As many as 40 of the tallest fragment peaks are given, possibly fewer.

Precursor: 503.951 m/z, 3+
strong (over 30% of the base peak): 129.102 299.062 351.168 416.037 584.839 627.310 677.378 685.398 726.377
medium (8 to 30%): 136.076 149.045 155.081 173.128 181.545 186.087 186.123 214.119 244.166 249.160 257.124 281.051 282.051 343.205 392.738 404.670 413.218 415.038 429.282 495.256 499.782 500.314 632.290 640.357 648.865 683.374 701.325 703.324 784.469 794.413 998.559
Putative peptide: [Carbamidomethyl]-VGQAVDVVGQAGKPK, highly likely
Modified residues: carbamidomethylation on the N-terminus
Elemental formula: C65H112N20O21
Matched intensity: 65%
Bonds covered: 11 of 14
Protein: 26S proteasome non-ATPase regulatory subunit 2 (Psmd2, Q8VDM4)
Location: 846-860
Organism: Mus musculus
Stretches of unproven order: G9-Q10, G12-K13, P14-K15
Peak annotations:
m/z 129.10: a1
m/z 186.09: GQ internal
m/z 186.12: a2
m/z 214.12: b2
m/z 244.17: y2
m/z 257.12: GQA internal
m/z 343.21: y7^2
m/z 392.74: y8^2
m/z 413.22: b4
m/z 429.28: y4
m/z 495.26: b5-17
m/z 499.78: y10^2
m/z 500.31: y5
m/z 584.84: y12^2
m/z 627.31: b6
m/z 640.36: y13-17^2
m/z 648.87: y13^2
m/z 677.38: y14^2
m/z 685.40: y7
m/z 726.38: b7
m/z 784.47: y8
m/z 998.56: y10

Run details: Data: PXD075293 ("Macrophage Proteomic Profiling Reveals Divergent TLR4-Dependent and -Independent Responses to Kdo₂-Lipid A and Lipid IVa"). The sample analysed here came from Mus musculus. The sample: strain: immortalized bone-marrow-derived macrophages (iBMDM); material: cells; genotype: wild type; treatment: Pam3CSK4 priming then transfected Kdo2-lipid A (double stimulation); time: 6 h priming then 24 h transfection. Enzyme used for proteolysis: trypsin. The peptide ions were fragmented by HCD; the mass spectrometer was LTQ Orbitrap Elite.